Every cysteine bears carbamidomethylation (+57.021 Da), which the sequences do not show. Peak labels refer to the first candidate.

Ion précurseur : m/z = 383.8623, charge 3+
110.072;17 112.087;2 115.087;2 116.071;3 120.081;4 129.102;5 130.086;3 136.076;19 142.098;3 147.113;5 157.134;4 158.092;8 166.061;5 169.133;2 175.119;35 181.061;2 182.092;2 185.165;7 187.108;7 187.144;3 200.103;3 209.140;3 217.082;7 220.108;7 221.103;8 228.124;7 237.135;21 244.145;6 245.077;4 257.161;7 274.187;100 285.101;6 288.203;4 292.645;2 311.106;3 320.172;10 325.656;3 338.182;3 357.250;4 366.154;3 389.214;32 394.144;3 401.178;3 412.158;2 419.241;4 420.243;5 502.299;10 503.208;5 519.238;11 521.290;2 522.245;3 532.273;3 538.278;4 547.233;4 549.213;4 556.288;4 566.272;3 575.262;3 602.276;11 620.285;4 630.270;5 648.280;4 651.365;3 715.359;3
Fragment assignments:
y1 175.119
y2 274.187
y3 389.214
y4 502.299
b2 237.135
b4 547.233
b5 648.280
y1-NH3 158.092
y2-NH3 257.161
b3-CH4SO 320.172
b5-H2O 630.270
a2 209.140
a4 519.238
a5 620.285
int(HM(+15.99)) 285.101
int(M(+15.99)Y) 311.106
int(HM(+15.99)YT) 549.213
H immonium 110.072
R-NH3 immonium 112.087
Y immonium 136.076
Putative peptide: VHM(+15.99)YTLDVR, probability 0.99
Mods: oxidation on M3
Elemental formula: C50H80N14O15S
Theoretical neutral mass: 1148.5648 Da
Precursor mass error: +0.2 ppm
Backbone bonds with an ion: 6 of 8
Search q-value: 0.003

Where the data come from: Organisms in this study: Spodoptera frugiperda and Trichoplusia ni. Recorded for this sample: strain: Sf21; material: cells; extract: tryptic peptides, high pH reversed-phase prefractionated; method: MaxQuant Andromeda peak list, HCD FTMS. The proteins had been digested by trypsin. Peaks come from MaxQuant's processed lists, in which most multiply charged fragments are given as 1+.